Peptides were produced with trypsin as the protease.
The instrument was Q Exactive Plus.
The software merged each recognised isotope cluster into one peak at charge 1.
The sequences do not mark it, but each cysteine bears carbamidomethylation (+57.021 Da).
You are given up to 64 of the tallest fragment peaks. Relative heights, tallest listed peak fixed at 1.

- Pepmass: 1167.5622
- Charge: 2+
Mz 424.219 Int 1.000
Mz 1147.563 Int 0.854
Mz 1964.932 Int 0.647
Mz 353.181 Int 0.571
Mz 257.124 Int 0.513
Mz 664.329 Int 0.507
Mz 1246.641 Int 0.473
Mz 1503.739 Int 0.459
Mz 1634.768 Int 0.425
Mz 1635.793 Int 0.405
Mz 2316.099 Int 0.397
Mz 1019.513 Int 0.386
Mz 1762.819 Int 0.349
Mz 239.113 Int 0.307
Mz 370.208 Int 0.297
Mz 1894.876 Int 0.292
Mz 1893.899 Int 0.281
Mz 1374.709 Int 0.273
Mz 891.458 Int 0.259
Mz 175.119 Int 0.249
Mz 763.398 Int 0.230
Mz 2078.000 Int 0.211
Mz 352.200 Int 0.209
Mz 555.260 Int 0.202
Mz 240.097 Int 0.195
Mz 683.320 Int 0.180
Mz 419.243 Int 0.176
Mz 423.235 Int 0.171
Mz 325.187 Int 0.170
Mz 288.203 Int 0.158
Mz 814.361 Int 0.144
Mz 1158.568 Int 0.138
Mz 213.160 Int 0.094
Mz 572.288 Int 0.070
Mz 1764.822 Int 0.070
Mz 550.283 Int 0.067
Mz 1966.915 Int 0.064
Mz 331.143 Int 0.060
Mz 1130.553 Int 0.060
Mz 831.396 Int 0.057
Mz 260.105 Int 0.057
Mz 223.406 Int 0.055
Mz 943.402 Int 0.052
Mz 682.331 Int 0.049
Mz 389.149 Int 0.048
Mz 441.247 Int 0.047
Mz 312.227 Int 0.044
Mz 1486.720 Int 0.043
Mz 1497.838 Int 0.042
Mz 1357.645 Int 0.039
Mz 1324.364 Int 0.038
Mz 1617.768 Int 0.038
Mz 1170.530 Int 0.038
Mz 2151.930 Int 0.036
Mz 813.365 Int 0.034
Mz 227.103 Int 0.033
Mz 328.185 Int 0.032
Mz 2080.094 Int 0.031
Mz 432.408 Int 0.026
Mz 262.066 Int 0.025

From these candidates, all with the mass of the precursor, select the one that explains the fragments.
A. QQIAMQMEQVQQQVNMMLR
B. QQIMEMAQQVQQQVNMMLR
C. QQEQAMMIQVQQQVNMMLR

A, sequence QQIAMQMEQVQQQVNMMLR. Matched b and y ions per candidate: 22 for A, 15 for B and 13 for C.

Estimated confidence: very strong
Peak identities: y1 175.119, b2-H2O 239.113, b2-NH3 240.097, b2 257.124, internal-MQ 260.105, y2 288.203, internal-AMQ 331.143, b3-H2O 352.200, b3-NH3 353.181, b3 370.208, internal-QME 389.149, y3 419.243, b4-H2O 423.235, b4-NH3 424.219, b4 441.247, y4 550.283, b5-NH3 555.260, b5 572.288, y5 664.329, b6-H2O 682.331, b6-NH3 683.320, y6 763.398, b7-H2O 813.365, b7-NH3 814.361, b7 831.396, y7 891.458, b8-NH3 943.402, y8 1019.513, y9-NH3 1130.553, y9 1147.563, parent-H2O^2 1158.568, b10-NH3 1170.530, y10 1246.641, y11 1374.709, y12-NH3 1486.720, y12 1503.739, y13-NH3 1617.768, y13 1634.768, y14 1762.819, y15 1893.899, y16 1964.932, y17 2078.000